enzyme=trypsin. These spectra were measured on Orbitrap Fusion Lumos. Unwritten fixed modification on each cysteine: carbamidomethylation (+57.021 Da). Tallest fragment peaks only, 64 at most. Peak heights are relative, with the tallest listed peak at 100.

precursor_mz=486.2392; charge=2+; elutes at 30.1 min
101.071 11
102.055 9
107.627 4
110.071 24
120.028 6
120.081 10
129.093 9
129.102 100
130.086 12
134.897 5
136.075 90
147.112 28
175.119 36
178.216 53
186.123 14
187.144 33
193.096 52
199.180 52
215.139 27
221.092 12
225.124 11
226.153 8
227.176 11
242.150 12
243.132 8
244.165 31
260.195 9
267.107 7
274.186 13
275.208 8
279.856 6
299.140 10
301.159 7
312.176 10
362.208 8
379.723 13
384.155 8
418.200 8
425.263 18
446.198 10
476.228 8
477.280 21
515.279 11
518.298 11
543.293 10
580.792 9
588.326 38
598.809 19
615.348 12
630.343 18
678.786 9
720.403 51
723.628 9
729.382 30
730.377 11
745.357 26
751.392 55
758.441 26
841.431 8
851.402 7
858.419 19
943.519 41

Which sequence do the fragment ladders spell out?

At charge 2+, a precursor m/z of 486.2392 gives a neutral mass of 970.464 Da.

y ladder (C-terminus first), start = water + proton (19.018):
y1 175.119: +156.101 = R
y2 312.176: +137.057 = H
y3 425.263: +113.087 = L/I
y4 588.326: +163.063 = Y
y5 751.392: +163.066 = Y
Last y ion to whole peptide (MH+): 220.08 = a gap (could be G + Y, in either order)

b series, read from the N-terminus, starting from a proton (1.007):
b2 221.092: +220.085 = a gap (could be G + Y, in either order)
b3 384.155: +163.063 = Y

Result: <220.085>YYLHR, incomplete where a mass is shown. L stands for leucine or isoleucine, which have the same mass.

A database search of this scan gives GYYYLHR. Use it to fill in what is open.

220.085 Da is GY, whose residues add up to 220.085.
Total: 970.466 Da calculated, 970.464 Da from the precursor.

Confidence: 99%
Ion assignments:
- y1, 175.119
- y2, 312.176
- y3, 425.263
- y4, 588.326
- y5, 751.392
- b2, 221.092
- b3, 384.155
- a2, 193.096
- imm(H), 110.071
- imm(Y), 136.075